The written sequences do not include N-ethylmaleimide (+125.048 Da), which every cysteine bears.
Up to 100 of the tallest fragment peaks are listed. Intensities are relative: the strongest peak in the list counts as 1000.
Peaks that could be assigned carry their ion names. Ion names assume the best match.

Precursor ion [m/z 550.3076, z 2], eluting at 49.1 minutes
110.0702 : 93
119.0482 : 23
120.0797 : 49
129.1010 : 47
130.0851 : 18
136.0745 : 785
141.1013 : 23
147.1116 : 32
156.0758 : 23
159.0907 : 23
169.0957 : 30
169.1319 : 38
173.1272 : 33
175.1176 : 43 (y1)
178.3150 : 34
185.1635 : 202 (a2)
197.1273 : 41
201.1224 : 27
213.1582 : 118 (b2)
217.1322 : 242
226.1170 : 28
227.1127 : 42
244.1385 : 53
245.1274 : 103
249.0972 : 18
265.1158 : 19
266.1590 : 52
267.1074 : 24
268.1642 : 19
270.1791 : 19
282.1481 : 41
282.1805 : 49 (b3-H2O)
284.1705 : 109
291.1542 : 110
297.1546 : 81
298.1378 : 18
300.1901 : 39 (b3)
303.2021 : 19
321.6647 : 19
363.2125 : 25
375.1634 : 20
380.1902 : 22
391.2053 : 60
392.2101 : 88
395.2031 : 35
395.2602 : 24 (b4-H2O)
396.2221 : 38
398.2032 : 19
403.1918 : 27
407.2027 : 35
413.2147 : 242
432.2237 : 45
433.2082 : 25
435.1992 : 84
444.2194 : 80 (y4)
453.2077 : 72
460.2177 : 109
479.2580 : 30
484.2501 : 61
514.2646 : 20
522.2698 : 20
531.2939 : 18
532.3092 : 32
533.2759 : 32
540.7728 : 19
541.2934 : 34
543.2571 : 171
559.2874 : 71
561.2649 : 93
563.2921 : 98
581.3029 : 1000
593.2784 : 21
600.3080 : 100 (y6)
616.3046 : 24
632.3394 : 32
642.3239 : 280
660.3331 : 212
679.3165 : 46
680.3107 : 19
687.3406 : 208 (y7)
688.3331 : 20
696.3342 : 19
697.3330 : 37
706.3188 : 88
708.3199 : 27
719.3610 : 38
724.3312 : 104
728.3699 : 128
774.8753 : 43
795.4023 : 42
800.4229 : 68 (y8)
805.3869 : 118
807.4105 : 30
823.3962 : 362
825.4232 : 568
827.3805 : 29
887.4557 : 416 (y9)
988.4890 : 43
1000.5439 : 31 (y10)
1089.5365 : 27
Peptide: VLSISGVGPDR
Confidence: 0.99
Mods: none | Molecular formula: C47H82N14O16 | Monoisotopic mass: 1098.6033 Da | Precursor mass error: -2.4 ppm | Bonds covered: 7 of 10 | Observed mass: 1098.601 Da | Order taken from the database: G6-V7, G8-D10

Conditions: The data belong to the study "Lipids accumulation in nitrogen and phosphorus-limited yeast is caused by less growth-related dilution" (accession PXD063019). The study's record names Yarrowia lipolytica and Rhodotorula toruloides. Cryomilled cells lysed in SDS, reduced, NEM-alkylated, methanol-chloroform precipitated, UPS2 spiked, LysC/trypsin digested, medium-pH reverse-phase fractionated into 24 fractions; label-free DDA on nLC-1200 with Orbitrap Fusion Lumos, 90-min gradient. Conditions of this sample: strain: IFO0880; material: cells; method: label-free data-dependent acquisition, Orbitrap Fusion Lumos. Protein cleavage by trypsin. Spectra were acquired by HCD fragmentation.